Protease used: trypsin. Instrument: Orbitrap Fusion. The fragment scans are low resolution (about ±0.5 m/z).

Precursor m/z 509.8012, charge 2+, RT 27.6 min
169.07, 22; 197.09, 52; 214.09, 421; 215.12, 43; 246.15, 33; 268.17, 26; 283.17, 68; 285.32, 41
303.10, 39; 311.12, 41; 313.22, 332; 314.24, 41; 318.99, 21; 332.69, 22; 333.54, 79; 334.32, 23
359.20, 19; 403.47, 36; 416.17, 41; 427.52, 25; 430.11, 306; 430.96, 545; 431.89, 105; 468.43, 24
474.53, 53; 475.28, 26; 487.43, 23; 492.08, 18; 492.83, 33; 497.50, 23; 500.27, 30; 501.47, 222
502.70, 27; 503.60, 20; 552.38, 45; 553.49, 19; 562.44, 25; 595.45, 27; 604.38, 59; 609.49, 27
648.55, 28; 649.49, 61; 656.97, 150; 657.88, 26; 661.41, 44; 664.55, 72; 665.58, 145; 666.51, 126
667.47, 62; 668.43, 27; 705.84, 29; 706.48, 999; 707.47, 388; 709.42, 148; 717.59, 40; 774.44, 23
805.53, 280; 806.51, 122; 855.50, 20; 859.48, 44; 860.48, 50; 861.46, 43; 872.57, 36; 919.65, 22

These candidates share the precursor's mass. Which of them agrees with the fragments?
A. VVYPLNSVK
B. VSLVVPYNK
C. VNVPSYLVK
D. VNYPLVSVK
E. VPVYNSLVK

Option: C; peptide: VNVPSYLVK. b and y ions matched to peaks: 5 for A, 4 for B, 11 for C, 9 for D and 5 for E.

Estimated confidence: secure
Peak identities: [(197.09, "b2-17"), (214.09, "b2"), (246.15, "y2"), (285.32, "a3"), (313.22, "b3"), (359.20, "y3"), (497.50, "b5"), (609.49, "y5"), (706.48, "y6"), (707.47, "y6 iso1"), (805.53, "y7"), (806.51, "y7 iso1"), (855.50, "b8-17"), (872.57, "b8"), (919.65, "y8")]